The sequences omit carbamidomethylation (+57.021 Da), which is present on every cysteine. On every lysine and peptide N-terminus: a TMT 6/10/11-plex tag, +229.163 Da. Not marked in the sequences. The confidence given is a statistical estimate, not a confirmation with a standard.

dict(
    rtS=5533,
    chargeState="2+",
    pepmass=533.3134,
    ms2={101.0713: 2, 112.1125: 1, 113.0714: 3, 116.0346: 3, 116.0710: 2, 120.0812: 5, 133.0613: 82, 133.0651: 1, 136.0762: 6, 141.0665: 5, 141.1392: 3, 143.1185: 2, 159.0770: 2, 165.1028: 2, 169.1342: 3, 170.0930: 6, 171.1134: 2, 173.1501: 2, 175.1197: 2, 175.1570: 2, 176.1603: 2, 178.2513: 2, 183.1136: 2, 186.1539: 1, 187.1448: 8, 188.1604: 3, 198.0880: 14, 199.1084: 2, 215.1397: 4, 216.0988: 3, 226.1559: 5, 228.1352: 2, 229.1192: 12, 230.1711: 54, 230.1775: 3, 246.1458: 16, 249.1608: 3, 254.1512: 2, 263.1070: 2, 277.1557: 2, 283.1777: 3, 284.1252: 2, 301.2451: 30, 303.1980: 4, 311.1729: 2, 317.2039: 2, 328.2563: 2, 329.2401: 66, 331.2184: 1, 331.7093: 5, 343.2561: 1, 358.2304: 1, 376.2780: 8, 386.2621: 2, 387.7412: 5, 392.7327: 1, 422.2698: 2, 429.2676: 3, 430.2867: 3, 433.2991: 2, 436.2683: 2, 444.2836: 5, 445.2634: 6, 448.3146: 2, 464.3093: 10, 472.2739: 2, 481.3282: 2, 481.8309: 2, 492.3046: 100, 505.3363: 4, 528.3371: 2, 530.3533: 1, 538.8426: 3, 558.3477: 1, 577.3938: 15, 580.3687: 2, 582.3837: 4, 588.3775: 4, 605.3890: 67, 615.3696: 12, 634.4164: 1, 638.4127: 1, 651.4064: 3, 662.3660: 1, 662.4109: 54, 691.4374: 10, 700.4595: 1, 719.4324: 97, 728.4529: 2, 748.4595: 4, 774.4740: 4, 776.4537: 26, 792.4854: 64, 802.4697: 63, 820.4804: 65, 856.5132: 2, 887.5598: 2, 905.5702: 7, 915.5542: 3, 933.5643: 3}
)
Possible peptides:
- VYLGGTLN (99%)
PTMs: only the fixed ones | Chemical formula: C46[13C]4H81N10[15N]O14 | Calculated monoisotopic mass: 1064.6069 Da | Bonds covered: 7 of 7 | Source protein: Heat-inducible transcription repressor HrcA (hrcA, B8FUN6) | Residues: 234-241 | Specificity: one end was not made by the enzyme | Residues the ladder does not order: none
Peak assignments: 116.0346: y1-NH3 | 133.0613: y1 | 136.0762: Y immonium | 141.0665: int(GT-H2O) | 143.1185: int(LG-CO) | 159.0770: int(GT) | 171.1134: int(LG) | 187.1448: int(TL-CO) | 198.0880: int(GGT-H2O) | 215.1397: int(TL) | 216.0988: int(GGT) | 228.1352: y2-H2O | 229.1192: y2-NH3 | 230.1711: tag ion | 246.1458: y2 | 249.1608: int(YL-CO) | 277.1557: int(YL) | 301.2451: a1 | 329.2401: b1 | 464.3093: a2 | 492.3046: b2 | 577.3938: a3 | 605.3890: b3 | 634.4164: a4 | 662.4109: b4 | 691.4374: a5 | 719.4324: b5 | 792.4854: a6 | 802.4697: b6-H2O | 820.4804: b6 | 905.5702: a7 | 915.5542: b7-H2O | 933.5643: b7

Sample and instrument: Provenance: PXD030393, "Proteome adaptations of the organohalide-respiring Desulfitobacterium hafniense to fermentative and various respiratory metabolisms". Sample species: Desulfitobacterium hafniense DCB-2. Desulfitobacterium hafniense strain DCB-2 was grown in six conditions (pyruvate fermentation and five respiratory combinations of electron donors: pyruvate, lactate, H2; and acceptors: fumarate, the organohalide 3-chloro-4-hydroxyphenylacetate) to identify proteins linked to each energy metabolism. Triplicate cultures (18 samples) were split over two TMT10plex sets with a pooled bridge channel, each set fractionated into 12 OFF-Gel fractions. Sample details: strain: DCB-2; material: cells; extract: OFF-Gel peptide fraction; fraction: 06. The digestion used trypsin. Fragmentation: HCD; instrument: Orbitrap Fusion Lumos.